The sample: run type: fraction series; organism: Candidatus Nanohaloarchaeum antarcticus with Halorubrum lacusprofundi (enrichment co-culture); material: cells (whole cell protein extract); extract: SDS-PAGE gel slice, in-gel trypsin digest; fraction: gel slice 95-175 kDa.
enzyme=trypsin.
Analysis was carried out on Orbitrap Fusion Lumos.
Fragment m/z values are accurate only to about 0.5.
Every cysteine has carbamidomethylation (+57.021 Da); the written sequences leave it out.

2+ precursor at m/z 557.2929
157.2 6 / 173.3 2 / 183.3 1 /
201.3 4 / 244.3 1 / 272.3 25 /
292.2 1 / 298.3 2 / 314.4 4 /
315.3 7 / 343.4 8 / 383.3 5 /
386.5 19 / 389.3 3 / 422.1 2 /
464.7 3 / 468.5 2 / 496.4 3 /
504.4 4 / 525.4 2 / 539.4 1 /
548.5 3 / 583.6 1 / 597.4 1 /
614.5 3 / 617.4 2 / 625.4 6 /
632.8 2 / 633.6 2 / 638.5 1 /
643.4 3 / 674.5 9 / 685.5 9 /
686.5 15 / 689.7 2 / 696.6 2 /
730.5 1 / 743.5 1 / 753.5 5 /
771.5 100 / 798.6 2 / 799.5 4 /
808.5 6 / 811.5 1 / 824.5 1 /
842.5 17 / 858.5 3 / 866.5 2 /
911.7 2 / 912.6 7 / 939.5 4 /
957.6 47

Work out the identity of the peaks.
- y3 +LEK, 389.3
- y4 +D, 504.4
- y6 +GI, 674.5
- y7 +P, 771.5
- y7^2, 386.5
- y8 +A, 842.5
- y9 +D, 957.6
- b2 +GV, 157.2
- b3 +D, 272.3
- b4 +A, 343.4
- y7-H2O, 753.5
- a4, 315.3
- p-H2O^2, 548.5

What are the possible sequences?
GVDAPGIDLEK (very high, 99%)

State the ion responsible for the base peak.
That's y7 at m/z 771.5, in other words the last 7 residues (PGIDLEK), charge 1+.

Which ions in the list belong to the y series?
y3, y4, y6, y7, y8 and y9.

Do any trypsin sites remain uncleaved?
No site was missed.